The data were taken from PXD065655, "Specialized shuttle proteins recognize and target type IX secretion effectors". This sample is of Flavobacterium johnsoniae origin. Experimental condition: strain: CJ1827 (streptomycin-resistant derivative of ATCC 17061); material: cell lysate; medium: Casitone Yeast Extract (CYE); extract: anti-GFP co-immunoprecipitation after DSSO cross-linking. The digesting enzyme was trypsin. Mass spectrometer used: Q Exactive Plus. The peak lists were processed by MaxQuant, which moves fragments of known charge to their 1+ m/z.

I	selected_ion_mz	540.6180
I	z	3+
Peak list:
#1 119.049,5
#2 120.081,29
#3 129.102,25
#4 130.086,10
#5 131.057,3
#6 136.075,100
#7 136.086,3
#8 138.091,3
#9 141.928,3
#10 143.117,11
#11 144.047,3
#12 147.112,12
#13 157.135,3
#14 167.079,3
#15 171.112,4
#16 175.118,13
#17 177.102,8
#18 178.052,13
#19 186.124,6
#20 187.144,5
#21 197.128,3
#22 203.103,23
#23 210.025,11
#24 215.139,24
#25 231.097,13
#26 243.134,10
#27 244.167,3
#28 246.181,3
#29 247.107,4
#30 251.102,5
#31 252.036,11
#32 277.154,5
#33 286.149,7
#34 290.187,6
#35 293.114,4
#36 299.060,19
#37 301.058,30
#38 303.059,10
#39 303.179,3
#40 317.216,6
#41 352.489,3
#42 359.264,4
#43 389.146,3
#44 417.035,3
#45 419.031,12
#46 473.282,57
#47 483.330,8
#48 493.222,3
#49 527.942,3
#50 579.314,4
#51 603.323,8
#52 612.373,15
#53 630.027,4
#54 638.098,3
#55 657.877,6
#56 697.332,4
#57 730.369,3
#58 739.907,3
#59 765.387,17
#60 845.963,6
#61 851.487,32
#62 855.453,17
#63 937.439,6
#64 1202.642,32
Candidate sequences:
1. K(cam)ALLEAGDYEGLQR [0.35]
2. (cam)-KALLEAGDYEGLQR [0.35]
3. KALLE(cam)AGDYEGLQR [0.05]
The site of the modification is ambiguous.
Observed mass: 1618.832 Da
Marked peaks (top candidate):
| m/z | ion |
|---|---|
| 136.075 | immonium Y |
| 473.282 | y4 |
| 120.081 | b2-H2O++ |
| 855.453 | b8 |
| 765.387 | y6 |
| 612.373 | b5 |
| 175.118 | y1 |
| 483.330 | b4 |
| 286.149 | y2-NH3 |
| 937.439 | y8 |
| 303.179 | y2 |